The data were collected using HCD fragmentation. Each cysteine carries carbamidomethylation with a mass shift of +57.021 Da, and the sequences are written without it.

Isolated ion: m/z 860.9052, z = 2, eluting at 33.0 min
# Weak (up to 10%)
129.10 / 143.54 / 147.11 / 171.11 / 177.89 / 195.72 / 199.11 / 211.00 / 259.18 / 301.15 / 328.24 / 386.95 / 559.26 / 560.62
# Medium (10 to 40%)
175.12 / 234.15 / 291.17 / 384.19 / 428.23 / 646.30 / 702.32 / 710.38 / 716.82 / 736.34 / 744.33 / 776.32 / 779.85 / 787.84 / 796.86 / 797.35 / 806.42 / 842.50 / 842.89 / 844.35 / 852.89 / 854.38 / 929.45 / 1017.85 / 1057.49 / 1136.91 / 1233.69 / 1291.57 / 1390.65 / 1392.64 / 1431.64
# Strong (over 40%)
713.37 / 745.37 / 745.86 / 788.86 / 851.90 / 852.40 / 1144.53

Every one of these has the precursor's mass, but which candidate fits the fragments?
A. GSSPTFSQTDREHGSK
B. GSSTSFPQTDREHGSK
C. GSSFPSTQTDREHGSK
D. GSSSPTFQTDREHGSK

The answer is A. Matches among the b and y ions: 14 for A, 11 for B, 11 for C and 11 for D.

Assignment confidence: 0.99
Peaks accounted for: y1 +K 147.11, y2 +S 234.15, y3 +G 291.17, y4 +H 428.23, y6 +RE 713.37, y8 +TD 929.45, y9 +Q 1057.49, y10 +S 1144.53, y11^2 +F 646.30, y12 +T 1392.64, y13^2 +P 745.37, y14^2 +S 788.86, b14^2 744.33, b15^2 +S 787.84, y1-H2O 129.10, y13-H2O^2 736.34, y14-H2O^2 779.85, b6-H2O 559.26, precursor-H2O^2 851.90, precursor-NH3^2 852.40, internal PT-CO 171.11, internal PT 199.11, y13^2 13C 745.86